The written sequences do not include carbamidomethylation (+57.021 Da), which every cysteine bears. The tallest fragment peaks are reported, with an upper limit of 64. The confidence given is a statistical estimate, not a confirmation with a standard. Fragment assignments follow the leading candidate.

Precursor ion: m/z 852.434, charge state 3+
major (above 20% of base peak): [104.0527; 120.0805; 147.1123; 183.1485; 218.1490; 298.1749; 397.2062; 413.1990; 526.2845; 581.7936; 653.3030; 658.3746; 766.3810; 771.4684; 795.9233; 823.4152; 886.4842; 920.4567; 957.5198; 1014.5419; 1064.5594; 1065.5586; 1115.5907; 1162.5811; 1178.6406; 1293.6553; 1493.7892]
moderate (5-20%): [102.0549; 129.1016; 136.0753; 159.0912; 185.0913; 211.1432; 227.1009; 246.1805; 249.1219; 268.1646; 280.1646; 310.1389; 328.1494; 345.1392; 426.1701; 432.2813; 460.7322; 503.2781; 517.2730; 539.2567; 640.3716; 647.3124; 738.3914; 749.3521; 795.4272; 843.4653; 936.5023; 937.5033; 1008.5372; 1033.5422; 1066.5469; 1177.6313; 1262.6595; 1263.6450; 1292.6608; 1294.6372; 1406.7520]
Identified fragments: 147.1123 is y(1) +K, 218.1490 is y(2) +A, 432.2813 is y(4) +TI, 658.3746 is y(6) +PE, 886.4842 is y(8) +DI, 957.5198 is y(9) +A, 1014.5419 is y(10) +G, 1115.5907 is y(11) +T, 1262.6595 is y(12) +F, 1065.5586 is y(20)^2+, 823.4152 is y(23)^3+ +NSH, 426.1701 is b(4), 539.2567 is b(5) +I, 653.3030 is b(6) +N, 766.3810 is b(7) +L, 920.4567 is b(9) +PG, 460.7322 is b(9)^2+, 1033.5422 is b(10) +L, 517.2730 is b(10)^2+, 1162.5811 is b(11) +E, 581.7936 is b(11)^2+, 647.3124 is b(12)^2+ +M, 129.1016 is y(1)-18, 749.3521 is b(7)-17, 738.3914 is a(7), 183.1485 is internal-LP-28, 211.1432 is internal-LP, 227.1009 is internal-PE, 249.1219 is internal-FT, 268.1646 is internal-LPG, 310.1389 is internal-PET-18, 328.1494 is internal-PET, 345.1392 is internal-TGAD, 397.2062 is internal-PGLE, 102.0549 is imm(E), 104.0527 is imm(M), 120.0805 is imm(F)
Potential peptides:
1. SNSHINLPGLEMFTGADIPETIAK | near certain, 99%
Theoretical neutral mass: 2554.2737 Da | Bond coverage: 17 of 23 | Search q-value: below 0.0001 | Precursor neutral mass: 2554.280 Da | Stretches of unproven order: N2-H4, P8-G9, D17-I18, P19-E20, T21-I22

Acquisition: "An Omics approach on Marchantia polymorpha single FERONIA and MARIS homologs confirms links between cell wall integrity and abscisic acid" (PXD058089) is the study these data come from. Sample: Marchantia polymorpha. Sample conditions: run type: fraction series; material: thallus with rhizoids; pooled conditions: Tak-1, Tak-2, Mpfer-1, Mpmri-1; extract: strong cation exchange fractionation; fraction: SCX fraction 8. Proteins were cut into peptides with trypsin. The measurements used Q Exactive Plus as the mass spectrometer and HCD for fragmentation.